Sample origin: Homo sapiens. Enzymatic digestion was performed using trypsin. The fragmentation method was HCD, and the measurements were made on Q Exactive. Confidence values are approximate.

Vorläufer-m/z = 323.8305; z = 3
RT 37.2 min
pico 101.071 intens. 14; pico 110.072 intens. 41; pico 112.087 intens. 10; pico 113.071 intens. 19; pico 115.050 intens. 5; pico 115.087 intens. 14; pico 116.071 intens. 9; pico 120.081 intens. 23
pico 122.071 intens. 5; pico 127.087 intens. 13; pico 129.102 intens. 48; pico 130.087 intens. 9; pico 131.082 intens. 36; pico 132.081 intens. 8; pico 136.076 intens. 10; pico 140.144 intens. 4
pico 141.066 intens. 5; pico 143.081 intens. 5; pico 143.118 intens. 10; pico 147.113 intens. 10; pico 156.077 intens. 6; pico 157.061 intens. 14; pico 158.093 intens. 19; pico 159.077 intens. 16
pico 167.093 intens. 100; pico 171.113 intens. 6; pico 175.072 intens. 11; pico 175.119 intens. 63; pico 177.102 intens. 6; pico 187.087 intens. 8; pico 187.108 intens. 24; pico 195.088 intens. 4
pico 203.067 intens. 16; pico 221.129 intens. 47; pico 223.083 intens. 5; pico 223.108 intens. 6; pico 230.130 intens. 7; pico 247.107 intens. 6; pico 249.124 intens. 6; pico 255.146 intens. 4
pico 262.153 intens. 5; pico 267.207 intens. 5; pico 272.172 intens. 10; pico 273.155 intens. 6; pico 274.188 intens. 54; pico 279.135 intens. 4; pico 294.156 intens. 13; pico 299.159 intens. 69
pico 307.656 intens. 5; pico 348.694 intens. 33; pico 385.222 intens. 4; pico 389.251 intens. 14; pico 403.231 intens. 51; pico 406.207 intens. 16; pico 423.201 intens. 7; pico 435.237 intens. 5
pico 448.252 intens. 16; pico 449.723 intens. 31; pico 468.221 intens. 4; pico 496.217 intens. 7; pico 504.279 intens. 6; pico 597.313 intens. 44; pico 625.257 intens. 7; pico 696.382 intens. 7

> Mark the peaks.
110.072 immonium H | 112.087 immonium R-NH3 | 131.082 a2 | 141.066 b2-H2O | 158.093 y1-NH3 | 159.077 b2 | 175.072 internal SD-CO | 175.119 y1 | 203.067 internal SD | 274.188 y2 | 294.156 internal VH[Carbamidomethyl] | 299.159 y4²⁺ | 348.694 y5²⁺ | 385.222 y3-H2O | 403.231 y3 | 406.207 y6²⁺ | 423.201 internal VH[Carbamidomethyl]E | 449.723 y7²⁺ | 496.217 internal SDVH[Carbamidomethyl] | 597.313 y4 | 696.382 y5

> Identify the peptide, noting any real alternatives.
{"ASDVH[Carbamidomethyl]EVR": "probable"}